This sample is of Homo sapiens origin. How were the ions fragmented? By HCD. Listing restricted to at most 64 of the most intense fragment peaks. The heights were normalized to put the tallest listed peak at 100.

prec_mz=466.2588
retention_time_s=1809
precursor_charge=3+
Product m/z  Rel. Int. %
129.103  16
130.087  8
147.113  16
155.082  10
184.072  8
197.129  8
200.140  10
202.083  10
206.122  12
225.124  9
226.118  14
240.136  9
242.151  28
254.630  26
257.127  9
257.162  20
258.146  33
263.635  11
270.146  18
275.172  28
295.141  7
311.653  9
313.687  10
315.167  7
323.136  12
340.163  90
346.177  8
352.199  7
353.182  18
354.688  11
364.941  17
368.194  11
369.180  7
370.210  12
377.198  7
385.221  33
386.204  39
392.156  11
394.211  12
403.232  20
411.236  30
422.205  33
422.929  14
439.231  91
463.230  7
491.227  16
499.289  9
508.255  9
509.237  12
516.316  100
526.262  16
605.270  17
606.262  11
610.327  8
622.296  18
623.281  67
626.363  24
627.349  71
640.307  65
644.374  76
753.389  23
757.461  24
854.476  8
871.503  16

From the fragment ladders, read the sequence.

The precursor ion at m/z 466.2588 carries charge 3+, so its neutral mass is 1395.755 Da.

y ladder, starting at 19.018 for water plus a proton, read from the C-terminus:
y1 147.113: +128.095 = K
y2 275.172: +128.059 = Q
y3 403.232: +128.060 = Q
y4 516.316: +113.084 = L/I
y5 644.374: +128.058 = Q
y6 757.461: +113.087 = L/I
y7 871.503: +114.042 = N
Spacing between the final y ion and MH+: 525.26 = a gap, not read here

b fragments, read from the N-terminus, starting with one proton (1.007):
b2 155.082: +154.075 = a gap (could be G + P, in either order)
b3 226.118: +71.036 = A
b4 340.163: +114.045 = N
b5 439.231: +99.068 = V
b6 526.262: +87.031 = S
b7 640.307: +114.045 = N
b8 753.389: +113.082 = L/I

So far the sequence reads [154.075 Da]ANVSNLQLQQK, with masses in place of the unread parts. L = Leu or Ile.

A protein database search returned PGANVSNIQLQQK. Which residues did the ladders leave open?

PG accounts for the 154.075 gap (calc. 154.074).
Whole peptide: calculated 1395.747 Da, measured 1395.755.

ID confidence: 99%
Annotation: 147.113: y1 +K | 275.172: y2 +Q | 403.232: y3 +Q | 516.316: y4 +L | 644.374: y5 +Q | 757.461: y6 +I | 871.503: y7 +N | 155.082: b2 +PG | 226.118: b3 +A | 340.163: b4 +N | 439.231: b5 +V | 526.262: b6 +S | 640.307: b7 +N | 753.389: b8 +I | 129.103: y1-H2O | 130.087: y1-NH3 | 257.162: y2-H2O | 258.146: y2-NH3 | 385.221: y3-H2O | 386.204: y3-NH3 | 499.289: y4-NH3 | 627.349: y5-NH3 | 854.476: y7-NH3 | 323.136: b4-NH3 | 422.205: b5-NH3 | 508.255: b6-H2O | 509.237: b6-NH3 | 622.296: b7-H2O | 623.281: b7-NH3 | 411.236: a5 | 184.072: int(SN-H2O) | 202.083: int(SN) | 242.151: int(IQ) | 257.127: int(QQ) | 315.167: int(SNI) | 370.210: int(QLQ)